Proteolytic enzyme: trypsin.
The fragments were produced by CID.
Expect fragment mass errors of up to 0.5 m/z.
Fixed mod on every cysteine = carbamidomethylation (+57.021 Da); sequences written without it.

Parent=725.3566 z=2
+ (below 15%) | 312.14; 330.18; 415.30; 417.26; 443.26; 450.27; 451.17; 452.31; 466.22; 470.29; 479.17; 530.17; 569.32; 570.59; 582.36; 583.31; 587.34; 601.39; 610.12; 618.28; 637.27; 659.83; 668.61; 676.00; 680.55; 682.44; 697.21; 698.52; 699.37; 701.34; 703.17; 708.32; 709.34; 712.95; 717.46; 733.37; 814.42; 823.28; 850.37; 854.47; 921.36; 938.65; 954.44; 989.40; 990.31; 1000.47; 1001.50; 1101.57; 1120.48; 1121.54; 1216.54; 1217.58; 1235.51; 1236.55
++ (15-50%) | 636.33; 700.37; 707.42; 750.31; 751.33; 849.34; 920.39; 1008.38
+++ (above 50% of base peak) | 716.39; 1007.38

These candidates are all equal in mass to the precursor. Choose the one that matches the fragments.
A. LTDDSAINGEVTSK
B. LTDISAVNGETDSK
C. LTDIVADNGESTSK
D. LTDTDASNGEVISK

Which one? B, LTDISAVNGETDSK.

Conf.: 0.99
Assigned peaks: 312.14: b(3)-H2O; 330.18: b(3); 415.30: a(4); 443.26: b(4); 450.27: y(4); 530.17: b(5); 601.39: b(6); 636.33: y(6); 637.27: y(6) M+1; 682.44: b(7)-H2O; 700.37: b(7); 701.34: b(7) M+1; 716.39: precursor-H2O++; 733.37: y(7)-NH3; 750.31: y(7); 751.33: y(7) M+1; 814.42: b(8); 849.34: y(8); 850.37: y(8) M+1; 854.47: b(9)-NH3; 920.39: y(9); 921.36: y(9) M+1; 989.40: y(10)-H2O; 1000.47: b(10); 1001.50: b(10) M+1; 1007.38: y(10); 1008.38: y(10) M+1; 1101.57: b(11); 1120.48: y(11); 1121.54: y(11) M+1; 1216.54: b(12); 1235.51: y(12); 1236.55: y(12) M+1